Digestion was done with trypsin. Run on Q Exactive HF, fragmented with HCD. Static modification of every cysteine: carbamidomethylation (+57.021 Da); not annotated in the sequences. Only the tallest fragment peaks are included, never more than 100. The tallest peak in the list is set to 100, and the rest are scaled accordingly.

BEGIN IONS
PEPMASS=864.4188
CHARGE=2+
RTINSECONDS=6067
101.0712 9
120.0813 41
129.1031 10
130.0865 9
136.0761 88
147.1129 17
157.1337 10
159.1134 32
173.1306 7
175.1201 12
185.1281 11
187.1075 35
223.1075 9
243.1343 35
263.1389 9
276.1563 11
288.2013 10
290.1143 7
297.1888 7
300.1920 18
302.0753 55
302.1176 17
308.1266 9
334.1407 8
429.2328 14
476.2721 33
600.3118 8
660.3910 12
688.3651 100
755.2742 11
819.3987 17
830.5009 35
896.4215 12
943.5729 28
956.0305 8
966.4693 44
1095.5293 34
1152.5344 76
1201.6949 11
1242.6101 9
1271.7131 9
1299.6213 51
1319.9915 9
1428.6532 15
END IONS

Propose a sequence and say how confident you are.
SVIEFGEFMPSSELR
P(correct): 99%

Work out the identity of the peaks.
688.3651 is y6, 1152.5344 is y10, 1299.6213 is y11, 966.4693 is y8, 120.0813 is imm. F, 243.1343 is IE internal, 187.1075 is b2, 1095.5293 is y9, 159.1134 is a2, 300.1920 is b3, 819.3987 is y7, 1428.6532 is y12, 429.2328 is b4, 175.1201 is y1, 288.2013 is y2, 334.1407 is EFG internal